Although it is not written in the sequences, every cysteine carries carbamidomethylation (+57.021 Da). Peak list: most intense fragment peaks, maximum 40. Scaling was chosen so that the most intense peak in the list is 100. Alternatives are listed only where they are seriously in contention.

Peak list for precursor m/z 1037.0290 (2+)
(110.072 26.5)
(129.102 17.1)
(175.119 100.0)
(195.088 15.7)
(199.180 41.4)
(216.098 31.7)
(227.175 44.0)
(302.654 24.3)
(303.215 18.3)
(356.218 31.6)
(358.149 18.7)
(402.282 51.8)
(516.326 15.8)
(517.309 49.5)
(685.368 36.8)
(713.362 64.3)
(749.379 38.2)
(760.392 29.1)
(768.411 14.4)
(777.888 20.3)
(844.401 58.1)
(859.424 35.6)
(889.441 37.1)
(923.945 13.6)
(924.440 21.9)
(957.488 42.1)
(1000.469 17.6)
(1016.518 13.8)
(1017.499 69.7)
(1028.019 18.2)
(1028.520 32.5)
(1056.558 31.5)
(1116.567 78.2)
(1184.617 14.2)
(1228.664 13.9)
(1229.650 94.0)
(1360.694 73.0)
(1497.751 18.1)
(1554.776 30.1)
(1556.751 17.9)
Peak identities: 110.072 (H immonium), 175.119 (y1), 195.088 (GH internal), 199.180 (a2), 227.175 (b2), 303.215 (y2), 356.218 (b3), 358.149 (YGH internal), 402.282 (y3), 517.309 (y4), 685.368 (a6), 713.362 (b6), 749.379 (y12(2+)), 760.392 (y6), 777.888 (y13(2+)), 844.401 (b7), 859.424 (y14(2+)), 889.441 (y7), 923.945 (y15(2+)), 924.440 (y15(2+) isotope), 957.488 (b8), 1000.469 (y8-17), 1017.499 (y8), 1028.019 (parent-18(2+)), 1028.520 (parent-17(2+)), 1056.558 (b9), 1116.567 (y9), 1184.617 (b10), 1229.650 (y10), 1360.694 (y11), 1497.751 (y12), 1554.776 (y13), 1556.751 (b13)
Plausible peptides:
1. LLEYGHMLVQEQDN(deam)VKR: 95%
Mass error: +3.6 ppm | Explained intensity: 91% | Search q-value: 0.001 | Protein's organism: Brachypodium distachyon | Neutral mass: 2072.043 Da | Residues whose order the peaks leave open: Q12-D13

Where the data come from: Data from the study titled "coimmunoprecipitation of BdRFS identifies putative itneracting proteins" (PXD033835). The specimen is from Brachypodium distachyon. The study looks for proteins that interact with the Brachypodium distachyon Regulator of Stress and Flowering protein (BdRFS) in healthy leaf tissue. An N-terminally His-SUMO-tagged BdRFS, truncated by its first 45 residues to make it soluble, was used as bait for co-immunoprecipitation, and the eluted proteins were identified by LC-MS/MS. Sample conditions: material: leaf; health: healthy; extract: co-immunoprecipitation eluate, in-gel trypsin digest. The sample was digested using trypsin. Fragment spectra were generated by HCD and measured on Q Exactive HF.